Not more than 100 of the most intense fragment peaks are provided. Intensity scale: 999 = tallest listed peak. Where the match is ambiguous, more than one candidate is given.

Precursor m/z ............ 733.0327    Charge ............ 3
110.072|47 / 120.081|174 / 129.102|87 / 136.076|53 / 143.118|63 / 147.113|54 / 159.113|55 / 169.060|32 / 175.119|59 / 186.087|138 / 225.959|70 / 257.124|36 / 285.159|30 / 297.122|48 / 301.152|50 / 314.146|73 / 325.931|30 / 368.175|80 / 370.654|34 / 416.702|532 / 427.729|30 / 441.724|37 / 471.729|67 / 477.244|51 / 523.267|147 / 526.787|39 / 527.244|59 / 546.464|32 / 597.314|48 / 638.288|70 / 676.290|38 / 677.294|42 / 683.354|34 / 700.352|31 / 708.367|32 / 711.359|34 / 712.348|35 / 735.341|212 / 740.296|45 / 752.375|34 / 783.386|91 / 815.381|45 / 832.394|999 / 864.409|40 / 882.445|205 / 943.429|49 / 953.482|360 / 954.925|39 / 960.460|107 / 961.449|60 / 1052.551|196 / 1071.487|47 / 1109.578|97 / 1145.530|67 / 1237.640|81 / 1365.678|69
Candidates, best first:
#1 LFHAQGEVAVGQQPPDSFNR (prob. 0.99)
Mods: none
Theoretical neutral mass: 2196.0712 Da
Error: +2.3 ppm
Backbone bonds with an ion: 12 of 19
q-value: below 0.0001
Measured neutral mass: 2196.076 Da
Order taken from the database: L1-Q5, G6-E7, S17-N19
What each peak is: 832.394 [y7]; 416.702 [y7++]; 953.482 [b9]; 735.341 [y6]; 882.445 [b8]; 1052.551 [b10]; 120.081 [imm. F]; 523.267 [y4]; 186.087 [int(QG)]; 960.460 [y8]; 1109.578 [b11]; 783.386 [b7]; 1237.640 [b12]; 368.175 [y6++]; 314.146 [int(GQQ)]; 638.288 [y5]; 1365.678 [b13]; 471.729 [y8-H2O++]; 1145.530 [y10]; 175.119 [y1]; 477.244 [b9++]; 943.429 [y8-NH3]; 597.314 [b5]; 1071.487 [y9-NH3]; 110.072 [imm. H]; 526.787 [b10++]; 441.724 [b8++]; 257.124 [int(QQ)]; 683.354 [b13++]

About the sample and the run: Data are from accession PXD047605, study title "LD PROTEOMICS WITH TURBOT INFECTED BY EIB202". In terms of species, the sample is from Scophthalmus maximus. Sample conditions: material: liver lipid droplets; time: 48 hours post-injection; treatment: PBS injection (control). The proteins were cleaved with trypsin. Tandem mass spectra were obtained on Q Exactive HF by means of HCD fragmentation.